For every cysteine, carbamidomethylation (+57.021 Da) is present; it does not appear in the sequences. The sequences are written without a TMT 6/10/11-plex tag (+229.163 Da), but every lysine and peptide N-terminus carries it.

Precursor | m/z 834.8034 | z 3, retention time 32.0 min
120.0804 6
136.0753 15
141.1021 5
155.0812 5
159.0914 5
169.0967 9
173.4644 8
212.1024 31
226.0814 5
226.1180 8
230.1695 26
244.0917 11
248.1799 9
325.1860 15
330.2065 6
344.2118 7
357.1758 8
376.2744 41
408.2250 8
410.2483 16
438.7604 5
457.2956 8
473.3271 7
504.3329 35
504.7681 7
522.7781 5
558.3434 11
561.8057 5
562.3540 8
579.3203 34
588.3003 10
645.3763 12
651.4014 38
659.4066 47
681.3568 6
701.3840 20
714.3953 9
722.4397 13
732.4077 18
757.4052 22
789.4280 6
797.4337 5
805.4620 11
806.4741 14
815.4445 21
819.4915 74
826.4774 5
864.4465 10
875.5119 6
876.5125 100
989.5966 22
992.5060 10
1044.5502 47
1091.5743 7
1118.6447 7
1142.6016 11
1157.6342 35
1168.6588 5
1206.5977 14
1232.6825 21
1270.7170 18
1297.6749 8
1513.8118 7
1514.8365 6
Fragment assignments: F immonium = 120.0804 | int PA-CO = 141.1021 | int GP = 155.0812 | int PA = 169.0967 | int PN = 212.1024 | int NE-H2O = 226.0814 | int GPA = 226.1180 | whole tag = 230.1695 | int NE = 244.0917 | int PNL = 325.1860 | b1 = 344.2118 | int INE = 357.1758 | y1 = 376.2744 | y5^2 = 410.2483 | y6^2 = 438.7604 | b2 = 457.2956 | y2 = 504.3329 | b3 = 558.3434 | b4 = 645.3763 | y3 = 651.4014 | int PNLINE = 681.3568 | b5-H2O = 714.3953 | y4 = 722.4397 | b5 = 732.4077 | b6-H2O = 815.4445 | y5 = 819.4915 | y13-H2O^2 = 826.4774 | y6 = 876.5125 | y7 = 989.5966 | b8 = 1044.5502 | y8 = 1118.6447 | b9 = 1157.6342 | y9 = 1232.6825 | b10 = 1270.7170 | b12 = 1513.8118
Suggested sequence: NLTSSTPNLINELGPAFQK [0.99]
Calculated monoisotopic mass: 2501.3895 Da
Error: -0.5 ppm
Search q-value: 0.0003
Taxon: Chaetomium thermophilum
Residues the ladder does not order: T6-N8

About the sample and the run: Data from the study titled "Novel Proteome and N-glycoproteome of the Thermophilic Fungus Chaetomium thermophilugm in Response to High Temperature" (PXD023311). The sample is from Thermochaetoides thermophila. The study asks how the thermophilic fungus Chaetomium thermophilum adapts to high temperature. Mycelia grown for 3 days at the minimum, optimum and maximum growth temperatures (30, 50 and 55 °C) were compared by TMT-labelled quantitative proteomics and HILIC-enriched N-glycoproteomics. Mycelium ground in liquid nitrogen, phenol extraction, trypsin digestion, TMT-10plex labelling, high-pH reversed-phase fractionation; HILIC glycopeptide enrichment with PNGase F deglycosylation; nanoLC-MS/MS data-dependent acquisition on Orbitrap. Experimental condition: strain: CGMCC 3.17990; material: mycelium; medium: CCM medium; time: 3 days growth; temperature: 30, 50 and 55 °C mixed in one TMT set; fraction: 18. The enzyme used for digestion was trypsin. The instrument in this experiment was Q Exactive Plus; ions were fragmented by HCD.